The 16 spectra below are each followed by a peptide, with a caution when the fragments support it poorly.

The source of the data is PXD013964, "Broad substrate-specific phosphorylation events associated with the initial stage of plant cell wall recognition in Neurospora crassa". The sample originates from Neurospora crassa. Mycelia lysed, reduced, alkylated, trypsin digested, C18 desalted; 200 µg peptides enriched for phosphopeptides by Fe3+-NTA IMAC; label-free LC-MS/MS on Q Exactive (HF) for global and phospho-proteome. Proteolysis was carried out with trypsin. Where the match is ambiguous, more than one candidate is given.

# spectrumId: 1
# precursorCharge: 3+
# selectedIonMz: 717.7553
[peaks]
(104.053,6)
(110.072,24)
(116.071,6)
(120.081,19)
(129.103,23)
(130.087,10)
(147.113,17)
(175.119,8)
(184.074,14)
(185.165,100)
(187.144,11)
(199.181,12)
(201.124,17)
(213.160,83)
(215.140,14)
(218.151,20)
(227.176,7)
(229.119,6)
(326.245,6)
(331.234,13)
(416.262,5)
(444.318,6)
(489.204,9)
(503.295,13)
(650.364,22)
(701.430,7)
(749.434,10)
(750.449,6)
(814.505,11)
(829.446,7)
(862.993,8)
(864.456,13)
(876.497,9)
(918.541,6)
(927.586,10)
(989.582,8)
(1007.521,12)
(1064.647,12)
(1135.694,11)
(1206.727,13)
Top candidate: VLLTGGSGFIAAHILEQLLAK
Confidence: 99%
Formula: C100H167N25O27
Calculated mass: 2150.2463 Da
Order not shown by the fragments: V1-L2, G5-I10, E16-Q17
Fragment matches:
| m/z | ion |
|---|---|
| 147.113 | y1 +K |
| 218.151 | y2 +A |
| 331.234 | y3 +L |
| 444.318 | y4 +L |
| 701.430 | y6 +EQ |
| 814.505 | y7 +L |
| 927.586 | y8 +I |
| 1064.647 | y9 +H |
| 1135.694 | y10 +A |
| 1206.727 | y11 +A |
| 862.993 | y17^2+ |
| 213.160 | b2 +VL |
| 326.245 | b3 +L |
| 129.103 | y1-H2O |
| 130.087 | y1-NH3 |
| 201.124 | y2-NH3 |
| 185.165 | a2 |
| 187.144 | int. LT-CO |
| 199.181 | int. LL-CO |
| 215.140 | int. LT |
| 227.176 | int. LL |
| 110.072 | immonium H |
| 120.081 | immonium F |

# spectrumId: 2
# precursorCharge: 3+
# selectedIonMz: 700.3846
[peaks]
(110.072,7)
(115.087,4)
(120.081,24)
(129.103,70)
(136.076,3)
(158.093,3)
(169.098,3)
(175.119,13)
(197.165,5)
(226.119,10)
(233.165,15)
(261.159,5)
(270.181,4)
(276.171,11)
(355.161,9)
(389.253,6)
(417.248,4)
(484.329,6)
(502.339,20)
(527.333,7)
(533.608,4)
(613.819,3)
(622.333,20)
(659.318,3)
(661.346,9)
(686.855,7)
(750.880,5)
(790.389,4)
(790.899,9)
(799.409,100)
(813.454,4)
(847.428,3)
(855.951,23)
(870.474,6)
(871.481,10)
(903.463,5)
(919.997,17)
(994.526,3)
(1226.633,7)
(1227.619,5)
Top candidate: LFKLPQEPSRLEGMLNAR
Confidence: 99%
Formula: C93H155N27O26S
Calculated mass: 2098.1357 Da
Order not shown by the fragments: L1-F2, P8-R10, G13-L15, N16-A17
Fragment matches:
| m/z | ion |
|---|---|
| 175.119 | y1 +R |
| 661.346 | y6 |
| 790.389 | y7 +E |
| 903.463 | y8 +L |
| 622.333 | y11^2+ +PSR |
| 686.855 | y12^2+ +E |
| 750.880 | y13^2+ +Q |
| 799.409 | y14^2+ +P |
| 855.951 | y15^2+ +L |
| 919.997 | y16^2+ +K |
| 261.159 | b2 +LF |
| 389.253 | b3 +K |
| 502.339 | b4 +L |
| 870.474 | b15^2+ |
| 158.093 | y1-NH3 |
| 1226.633 | y11-NH3 |
| 613.819 | y11-NH3^2+ |
| 790.899 | y14-NH3^2+ |
| 847.428 | y15-NH3^2+ |
| 484.329 | b4-H2O |
| 233.165 | a2 |
| 226.119 | int. PQ |
| 276.171 | int. FK |
| 355.161 | int. PQE |
| 120.081 | immonium F |

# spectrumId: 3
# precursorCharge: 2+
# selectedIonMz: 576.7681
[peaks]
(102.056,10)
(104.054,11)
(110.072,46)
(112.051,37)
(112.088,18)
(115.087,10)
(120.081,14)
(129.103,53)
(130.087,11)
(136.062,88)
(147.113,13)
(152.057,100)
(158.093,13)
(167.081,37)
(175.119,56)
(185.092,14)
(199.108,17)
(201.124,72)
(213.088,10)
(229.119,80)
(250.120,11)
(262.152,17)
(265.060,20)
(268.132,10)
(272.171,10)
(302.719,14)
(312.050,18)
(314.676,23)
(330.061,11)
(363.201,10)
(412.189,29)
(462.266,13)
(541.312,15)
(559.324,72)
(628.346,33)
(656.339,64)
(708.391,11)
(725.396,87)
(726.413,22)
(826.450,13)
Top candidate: VETPS[+79.9663]PSISR
Confidence: 99%
Formula: C45H78N13O20P
Calculated mass: 1151.5224 Da
Order not shown by the fragments: V1-E2, P4-S5, S7-I8
Fragment matches:
| m/z | ion |
|---|---|
| 175.119 | y1 +R |
| 262.152 | y2 +S |
| 462.266 | y4 +SI |
| 559.324 | y5 +P |
| 412.189 | y7^2+ +PS[+79.9663] |
| 229.119 | b2 +VE |
| 158.093 | y1-NH3 |
| 541.312 | y5-H2O |
| 628.346 | y6-H3PO4 |
| 314.676 | y6-H3PO4^2+ |
| 725.396 | y7-H3PO4 |
| 363.201 | y7-H3PO4^2+ |
| 826.450 | y8-H3PO4 |
| 201.124 | a2 |
| 167.081 | int. PS-H2O |
| 185.092 | int. PS |
| 199.108 | int. TP |
| 265.060 | int. PS[+79.9663] |
| 102.056 | immonium E |
| 112.088 | immonium R-NH3 |

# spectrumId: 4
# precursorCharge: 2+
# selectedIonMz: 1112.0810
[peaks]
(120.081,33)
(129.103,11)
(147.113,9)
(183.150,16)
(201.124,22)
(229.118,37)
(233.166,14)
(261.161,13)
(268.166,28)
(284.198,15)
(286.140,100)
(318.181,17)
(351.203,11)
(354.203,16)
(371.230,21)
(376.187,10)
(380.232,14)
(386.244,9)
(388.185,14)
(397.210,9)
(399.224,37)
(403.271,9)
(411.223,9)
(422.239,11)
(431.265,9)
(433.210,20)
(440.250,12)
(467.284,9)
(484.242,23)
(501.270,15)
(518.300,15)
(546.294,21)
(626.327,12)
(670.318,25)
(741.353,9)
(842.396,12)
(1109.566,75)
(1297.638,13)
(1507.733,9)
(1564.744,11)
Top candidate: DLGLFLGPLGMPGLTAWSSYK
Confidence: 99%
Formula: C105H159N23O28S
Calculated mass: 2222.1446 Da
Order not shown by the fragments: D1-L2, L6-L9, G10-M11, P12-L14, S19-Y20
Fragment matches:
| m/z | ion |
|---|---|
| 147.113 | y1 +K |
| 397.210 | y3 +SY |
| 484.242 | y4 +S |
| 670.318 | y5 +W |
| 741.353 | y6 +A |
| 842.396 | y7 +T |
| 1109.566 | y10 +PGL |
| 1297.638 | y12 +GM |
| 229.118 | b2 +DL |
| 286.140 | b3 +G |
| 399.224 | b4 +L |
| 546.294 | b5 +F |
| 129.103 | y1-H2O |
| 201.124 | a2 |
| 371.230 | a4 |
| 518.300 | a5 |
| 233.166 | int. LF-CO |
| 261.161 | int. LF |
| 268.166 | int. LGP |
| 284.198 | int. LGL |
| 318.181 | int. GLF |
| 431.265 | int. LGLF |
| 440.250 | int. PGLTA |
| 626.327 | int. PGLTAW |
| 120.081 | immonium F |

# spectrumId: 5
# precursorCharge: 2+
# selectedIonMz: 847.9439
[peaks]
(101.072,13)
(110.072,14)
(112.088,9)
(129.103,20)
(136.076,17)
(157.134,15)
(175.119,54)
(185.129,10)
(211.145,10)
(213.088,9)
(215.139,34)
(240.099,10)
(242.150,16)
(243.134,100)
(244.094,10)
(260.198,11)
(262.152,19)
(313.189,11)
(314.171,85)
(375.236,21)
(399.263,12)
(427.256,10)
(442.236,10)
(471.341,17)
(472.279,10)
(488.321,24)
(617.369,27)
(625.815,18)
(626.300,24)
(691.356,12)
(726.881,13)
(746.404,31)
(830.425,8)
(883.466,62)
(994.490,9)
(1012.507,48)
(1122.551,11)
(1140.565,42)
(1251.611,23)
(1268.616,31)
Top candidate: LEALQQEHEELLSR
Confidence: 99%
Formula: C72H119N21O26
Calculated mass: 1693.8635 Da
Order not shown by the fragments: L1-E2
Fragment matches:
| m/z | ion |
|---|---|
| 175.119 | y1 +R |
| 262.152 | y2 +S |
| 375.236 | y3 +L |
| 488.321 | y4 +L |
| 617.369 | y5 +E |
| 746.404 | y6 +E |
| 883.466 | y7 +H |
| 442.236 | y7^2+ |
| 1012.507 | y8 +E |
| 1140.565 | y9 +Q |
| 1268.616 | y10 +Q |
| 691.356 | y11^2+ +L |
| 726.881 | y12^2+ +A |
| 243.134 | b2 +LE |
| 314.171 | b3 +A |
| 427.256 | b4 +L |
| 994.490 | y8-H2O |
| 1122.551 | y9-H2O |
| 1251.611 | y10-NH3 |
| 625.815 | y10-H2O^2+ |
| 626.300 | y10-NH3^2+ |
| 215.139 | a2 |
| 399.263 | a4 |
| 157.134 | int. AL-CO |
| 185.129 | int. AL |
| 242.150 | int. LQ |
| 313.189 | int. ALQ |
| 101.072 | immonium Q |
| 110.072 | immonium H |
| 112.088 | immonium R-NH3 |

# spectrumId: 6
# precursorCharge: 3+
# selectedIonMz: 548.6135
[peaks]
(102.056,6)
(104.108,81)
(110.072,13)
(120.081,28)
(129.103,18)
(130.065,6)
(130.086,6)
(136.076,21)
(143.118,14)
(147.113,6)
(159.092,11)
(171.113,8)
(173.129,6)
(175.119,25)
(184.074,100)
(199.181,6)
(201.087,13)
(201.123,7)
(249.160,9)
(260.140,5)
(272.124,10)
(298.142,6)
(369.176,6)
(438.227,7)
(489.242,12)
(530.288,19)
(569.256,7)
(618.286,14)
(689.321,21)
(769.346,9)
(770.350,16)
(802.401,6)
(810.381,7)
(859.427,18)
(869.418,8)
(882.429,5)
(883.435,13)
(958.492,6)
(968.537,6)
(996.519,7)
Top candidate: ESVAEAVVGLAEQADR
Confidence: 90%
Formula: C68H114N20O27
Calculated mass: 1642.8162 Da
Order not shown by the fragments: E1-V7, Q13-D15
Fragment matches:
| m/z | ion |
|---|---|
| 175.119 | y1 +R |
| 489.242 | y4 +QAD |
| 618.286 | y5 +E |
| 689.321 | y6 +A |
| 802.401 | y7 +L |
| 859.427 | y8 +G |
| 958.492 | y9 +V |
| 298.142 | b3-H2O |
| 369.176 | b4-H2O |
| 569.256 | b6-H2O |
| 102.056 | a1 |
| 272.124 | int. AEA |

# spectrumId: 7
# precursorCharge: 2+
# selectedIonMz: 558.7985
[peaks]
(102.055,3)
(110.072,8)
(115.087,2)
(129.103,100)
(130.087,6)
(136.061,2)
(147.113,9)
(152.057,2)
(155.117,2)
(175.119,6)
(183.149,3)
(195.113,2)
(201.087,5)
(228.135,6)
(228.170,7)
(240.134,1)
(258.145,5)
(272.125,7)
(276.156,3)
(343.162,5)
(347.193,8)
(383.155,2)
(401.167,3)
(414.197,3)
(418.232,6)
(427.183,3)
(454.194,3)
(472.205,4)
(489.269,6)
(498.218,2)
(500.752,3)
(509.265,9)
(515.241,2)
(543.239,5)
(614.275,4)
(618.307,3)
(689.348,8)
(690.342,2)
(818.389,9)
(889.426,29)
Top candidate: VKAEAEAAAEK
Confidence: 99%
Formula: C47H81N13O18
Calculated mass: 1115.5823 Da
Order not shown by the fragments: none
Fragment matches:
| m/z | ion |
|---|---|
| 147.113 | y1 +K |
| 276.156 | y2 +E |
| 347.193 | y3 +A |
| 418.232 | y4 +A |
| 489.269 | y5 +A |
| 618.307 | y6 +E |
| 689.348 | y7 +A |
| 818.389 | y8 +E |
| 889.426 | y9 +A |
| 509.265 | y10^2+ +K |
| 228.170 | b2 +VK |
| 129.103 | y1-H2O |
| 130.087 | y1-NH3 |
| 258.145 | y2-H2O |
| 500.752 | y10-NH3^2+ |
| 272.125 | int. AEA |
| 343.162 | int. AEAA |
| 401.167 | int. AEAE |
| 102.055 | immonium E |

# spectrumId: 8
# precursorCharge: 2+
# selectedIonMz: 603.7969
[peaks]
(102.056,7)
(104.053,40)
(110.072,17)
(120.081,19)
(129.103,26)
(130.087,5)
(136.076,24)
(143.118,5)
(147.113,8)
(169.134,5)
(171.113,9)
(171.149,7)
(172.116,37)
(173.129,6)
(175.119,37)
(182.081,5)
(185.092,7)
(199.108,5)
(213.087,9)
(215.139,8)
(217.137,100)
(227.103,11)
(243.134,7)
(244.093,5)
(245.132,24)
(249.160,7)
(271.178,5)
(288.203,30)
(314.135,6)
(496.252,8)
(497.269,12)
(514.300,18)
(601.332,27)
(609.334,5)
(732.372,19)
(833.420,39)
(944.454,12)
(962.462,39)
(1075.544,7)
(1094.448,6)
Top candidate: MLETMSPEIR
Confidence: 99%
Formula: C50H87N13O17S2
Calculated mass: 1205.5784 Da
Order not shown by the fragments: P7-E8
Fragment matches:
| m/z | ion |
|---|---|
| 175.119 | y1 +R |
| 288.203 | y2 +I |
| 514.300 | y4 +PE |
| 601.332 | y5 +S |
| 732.372 | y6 +M |
| 833.420 | y7 +T |
| 962.462 | y8 +E |
| 1075.544 | y9 +L |
| 245.132 | b2 +ML |
| 271.178 | y2-NH3 |
| 497.269 | y4-NH3 |
| 944.454 | y8-H2O |
| 217.137 | a2 |
| 185.092 | int. SP |
| 199.108 | int. PE-CO |
| 215.139 | int. LE-CO |
| 227.103 | int. PE |
| 243.134 | int. LE |
| 314.135 | int. SPE |
| 102.056 | immonium E |
| 104.053 | immonium M |

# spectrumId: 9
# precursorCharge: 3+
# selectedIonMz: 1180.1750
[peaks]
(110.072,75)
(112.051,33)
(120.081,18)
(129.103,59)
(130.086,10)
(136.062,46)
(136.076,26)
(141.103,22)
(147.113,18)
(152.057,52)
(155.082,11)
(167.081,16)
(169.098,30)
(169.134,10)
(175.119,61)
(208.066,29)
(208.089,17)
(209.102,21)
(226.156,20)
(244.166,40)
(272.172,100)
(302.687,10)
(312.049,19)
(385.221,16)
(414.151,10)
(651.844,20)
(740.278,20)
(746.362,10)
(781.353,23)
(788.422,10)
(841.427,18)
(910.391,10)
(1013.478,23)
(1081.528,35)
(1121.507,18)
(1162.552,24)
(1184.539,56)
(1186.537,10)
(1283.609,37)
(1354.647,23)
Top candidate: ADITDQHEQTS[+79.9663]PTELDDAHAVGNGNVNNNEPR
Confidence: 60%
Not ruled out: ADITDQHEQT[+79.9663]SPTELDDAHAVGNGNVNNNEPR - 15%; ADITDQHEQTSPT[+79.9663]ELDDAHAVGNGNVNNNEPR - 15%
Localization is not certain.
Fragment matches (best match):
| m/z | ion |
|---|---|
| 175.119 | y1 +R |
| 272.172 | y2 +P |
| 1013.478 | y9 |
| 1184.539 | y11 +GN |
| 1283.609 | y12 +V |
| 1354.647 | y13 +A |
| 746.362 | y14^2+ +H |
| 781.353 | b7 |
| 910.391 | b8 +E |
| 110.072 | immonium H |

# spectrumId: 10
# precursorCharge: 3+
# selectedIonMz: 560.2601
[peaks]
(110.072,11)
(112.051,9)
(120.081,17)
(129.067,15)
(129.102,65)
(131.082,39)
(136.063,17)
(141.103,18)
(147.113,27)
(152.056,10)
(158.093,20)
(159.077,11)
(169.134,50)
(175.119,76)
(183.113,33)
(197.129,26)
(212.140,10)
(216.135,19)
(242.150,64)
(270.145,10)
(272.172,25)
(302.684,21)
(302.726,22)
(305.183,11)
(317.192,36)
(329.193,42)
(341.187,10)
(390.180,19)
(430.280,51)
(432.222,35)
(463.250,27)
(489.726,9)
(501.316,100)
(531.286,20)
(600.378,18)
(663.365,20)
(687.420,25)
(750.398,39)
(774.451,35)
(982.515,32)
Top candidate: SKS[+79.9663]QQS[+79.9663]VSSVAIAAR
Confidence: 75%
Fragment matches:
| m/z | ion |
|---|---|
| 175.119 | y1 +R |
| 317.192 | y3 +AA |
| 430.280 | y4 +I |
| 501.316 | y5 +A |
| 600.378 | y6 +V |
| 687.420 | y7 +S |
| 774.451 | y8 +S |
| 216.135 | b2 +SK |
| 158.093 | y1-NH3 |

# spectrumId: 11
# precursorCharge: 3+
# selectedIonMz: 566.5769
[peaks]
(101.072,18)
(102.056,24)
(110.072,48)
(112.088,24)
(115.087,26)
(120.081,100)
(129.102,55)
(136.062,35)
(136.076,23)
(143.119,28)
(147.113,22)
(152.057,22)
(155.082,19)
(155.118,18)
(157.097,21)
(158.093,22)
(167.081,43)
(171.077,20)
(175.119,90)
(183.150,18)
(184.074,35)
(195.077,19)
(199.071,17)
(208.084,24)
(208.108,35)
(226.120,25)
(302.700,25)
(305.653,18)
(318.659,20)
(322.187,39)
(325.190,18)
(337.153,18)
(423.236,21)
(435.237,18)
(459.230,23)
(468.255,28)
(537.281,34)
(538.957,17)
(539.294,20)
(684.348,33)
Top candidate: QSSNTSLT[+79.9663]DFNTFR
Confidence: 35%
Not ruled out: QSSNTS[+79.9663]LTDFNTFR - 20%; QSS[+79.9663]NTSLTDFNTFR - 15%; QSSNT[+79.9663]SLTDFNTFR - 10%
Localization is not certain.
Fragment matches (best match):
| m/z | ion |
|---|---|
| 175.119 | y1 +R |
| 322.187 | y2 +F |
| 423.236 | y3 +T |
| 537.281 | y4 +N |
| 684.348 | y5 +F |
| 158.093 | y1-NH3 |
| 199.071 | b2-NH3 |
| 101.072 | a1 |
| 112.088 | immonium R-NH3 |
| 120.081 | immonium F |

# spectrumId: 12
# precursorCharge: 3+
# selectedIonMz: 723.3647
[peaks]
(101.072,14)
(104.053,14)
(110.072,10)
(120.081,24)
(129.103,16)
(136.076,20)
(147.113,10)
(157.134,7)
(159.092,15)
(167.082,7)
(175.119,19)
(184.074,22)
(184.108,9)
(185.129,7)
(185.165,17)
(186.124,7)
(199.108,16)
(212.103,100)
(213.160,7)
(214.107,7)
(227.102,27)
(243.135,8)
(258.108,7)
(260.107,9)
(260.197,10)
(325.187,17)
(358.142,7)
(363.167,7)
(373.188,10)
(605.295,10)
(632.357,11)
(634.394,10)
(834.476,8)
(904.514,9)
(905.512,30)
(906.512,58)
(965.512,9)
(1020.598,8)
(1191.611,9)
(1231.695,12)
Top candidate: YAQELMQIPEMAEFGAVLK
Confidence: 90%
Formula: C98H154N22O29S2
Calculated mass: 2167.0693 Da
Order not shown by the fragments: Y1-Q3, E4-L5, M6-I8, P9-E10, A12-E13, F14-V17
Fragment matches:
| m/z | ion |
|---|---|
| 147.113 | y1 +K |
| 260.197 | y2 +L |
| 634.394 | y6 |
| 834.476 | y8 +AE |
| 965.512 | y9 +M |
| 1191.611 | y11 +PE |
| 363.167 | b3 +YAQ |
| 605.295 | b5 +EL |
| 129.103 | y1-H2O |
| 358.142 | int. PEM |
| 101.072 | immonium Q |
| 104.053 | immonium M |
| 120.081 | immonium F |
| 136.076 | immonium Y |

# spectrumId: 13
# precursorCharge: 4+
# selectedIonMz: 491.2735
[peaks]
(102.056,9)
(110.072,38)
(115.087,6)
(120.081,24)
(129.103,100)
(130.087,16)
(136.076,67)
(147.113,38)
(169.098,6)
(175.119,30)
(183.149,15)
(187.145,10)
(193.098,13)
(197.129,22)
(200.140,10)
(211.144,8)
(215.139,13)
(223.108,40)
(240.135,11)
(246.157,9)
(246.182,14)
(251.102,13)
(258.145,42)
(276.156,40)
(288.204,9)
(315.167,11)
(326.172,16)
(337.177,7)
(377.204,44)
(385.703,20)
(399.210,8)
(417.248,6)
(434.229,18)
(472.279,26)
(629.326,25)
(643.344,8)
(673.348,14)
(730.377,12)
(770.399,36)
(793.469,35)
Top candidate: YKNSNISYAKPALIHSR
Confidence: 60%
Fragment matches:
| m/z | ion |
|---|---|
| 175.119 | y1 +R |
| 399.210 | y3 +HS |
| 793.469 | y7 |
| 315.167 | int. SNI |
| 110.072 | immonium H |
| 136.076 | immonium Y |

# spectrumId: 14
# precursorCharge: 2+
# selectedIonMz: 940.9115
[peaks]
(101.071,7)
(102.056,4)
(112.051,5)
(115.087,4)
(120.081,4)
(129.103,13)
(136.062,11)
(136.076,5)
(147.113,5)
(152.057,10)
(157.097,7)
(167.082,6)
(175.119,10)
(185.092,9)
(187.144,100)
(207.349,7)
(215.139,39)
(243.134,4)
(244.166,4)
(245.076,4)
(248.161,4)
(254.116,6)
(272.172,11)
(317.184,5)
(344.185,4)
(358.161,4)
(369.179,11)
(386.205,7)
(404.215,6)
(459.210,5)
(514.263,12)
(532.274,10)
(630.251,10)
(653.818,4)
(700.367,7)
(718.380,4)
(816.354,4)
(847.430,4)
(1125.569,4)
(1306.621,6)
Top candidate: TLEDPSSSTFSVGASS[+79.9663]TK
Confidence: 65%
Not ruled out: TLEDPSSSTFSVGAS[+79.9663]STK - 30%
Localization is not certain.
Fragment matches (best match):
| m/z | ion |
|---|---|
| 147.113 | y1 +K |
| 248.161 | y2 +T |
| 630.251 | y6 |
| 816.354 | y8 +SV |
| 215.139 | b2 +TL |
| 344.185 | b3 +E |
| 459.210 | b4 +D |
| 129.103 | y1-H2O |
| 317.184 | y3-H3PO4 |
| 404.215 | y4-H3PO4 |
| 532.274 | y6-H3PO4 |
| 718.380 | y8-H3PO4 |
| 187.144 | a2 |
| 157.097 | int. VG |
| 167.082 | int. PS-H2O |
| 185.092 | int. PS |
| 243.134 | int. LE |
| 245.076 | int. ED |
| 358.161 | int. LED |
| 102.056 | immonium E |
| 120.081 | immonium F |

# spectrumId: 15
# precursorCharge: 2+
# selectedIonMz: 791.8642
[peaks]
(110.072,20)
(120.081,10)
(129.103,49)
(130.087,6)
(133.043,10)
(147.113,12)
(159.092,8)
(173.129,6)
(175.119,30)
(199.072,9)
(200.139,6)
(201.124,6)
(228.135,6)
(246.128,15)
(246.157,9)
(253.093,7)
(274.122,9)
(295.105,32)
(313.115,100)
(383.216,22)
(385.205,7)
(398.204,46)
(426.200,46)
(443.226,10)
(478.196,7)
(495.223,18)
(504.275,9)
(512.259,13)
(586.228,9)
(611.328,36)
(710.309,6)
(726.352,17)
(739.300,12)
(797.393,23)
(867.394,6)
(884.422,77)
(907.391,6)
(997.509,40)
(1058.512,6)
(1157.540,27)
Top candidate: [-17.0265]-QSNLC[+57.0215]LSADVEHAR
Confidence: 99%
Formula: C64H103N21O24S
Calculated mass: 1581.7206 Da
Order not shown by the fragments: Q1-S2
Fragment matches:
| m/z | ion |
|---|---|
| 175.119 | y1 +R |
| 246.157 | y2 +A |
| 383.216 | y3 +H |
| 512.259 | y4 +E |
| 611.328 | y5 +V |
| 726.352 | y6 +D |
| 797.393 | y7 +A |
| 884.422 | y8 +S |
| 997.509 | y9 +L |
| 1157.540 | y10 +C[+57.0215] |
| 199.072 | b2 +[-17.0265]-QS |
| 313.115 | b3 +N |
| 426.200 | b4 +L |
| 586.228 | b5 +C[+57.0215] |
| 867.394 | y8-NH3 |
| 295.105 | b3-H2O |
| 398.204 | a4 |
| 173.129 | int. LS-CO |
| 200.139 | int. NL-CO |
| 201.124 | int. LS |
| 228.135 | int. NL |
| 246.128 | int. LC[+57.0215]-CO |
| 274.122 | int. LC[+57.0215] |
| 110.072 | immonium H |
| 133.043 | immonium C(cam) |

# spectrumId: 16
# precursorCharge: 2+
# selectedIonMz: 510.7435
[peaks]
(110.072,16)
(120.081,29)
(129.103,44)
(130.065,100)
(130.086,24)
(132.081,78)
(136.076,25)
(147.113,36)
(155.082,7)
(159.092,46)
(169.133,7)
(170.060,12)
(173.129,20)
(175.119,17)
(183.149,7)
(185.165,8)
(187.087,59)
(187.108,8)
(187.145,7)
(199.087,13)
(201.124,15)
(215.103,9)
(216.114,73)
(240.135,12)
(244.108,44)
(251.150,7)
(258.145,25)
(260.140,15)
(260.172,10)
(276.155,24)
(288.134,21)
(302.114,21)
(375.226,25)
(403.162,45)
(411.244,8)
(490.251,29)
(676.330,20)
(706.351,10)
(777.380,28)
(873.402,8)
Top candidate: GWTWDVEK
Confidence: 99%
Formula: C48H65N11O14
Calculated mass: 1019.4712 Da
Order not shown by the fragments: G1-W2
Fragment matches:
| m/z | ion |
|---|---|
| 147.113 | y1 +K |
| 276.155 | y2 +E |
| 375.226 | y3 +V |
| 490.251 | y4 +D |
| 676.330 | y5 +W |
| 777.380 | y6 +T |
| 244.108 | b2 +GW |
| 129.103 | y1-H2O |
| 130.086 | y1-NH3 |
| 258.145 | y2-H2O |
| 216.114 | a2 |
| 403.162 | int. TWD |
| 159.092 | immonium W |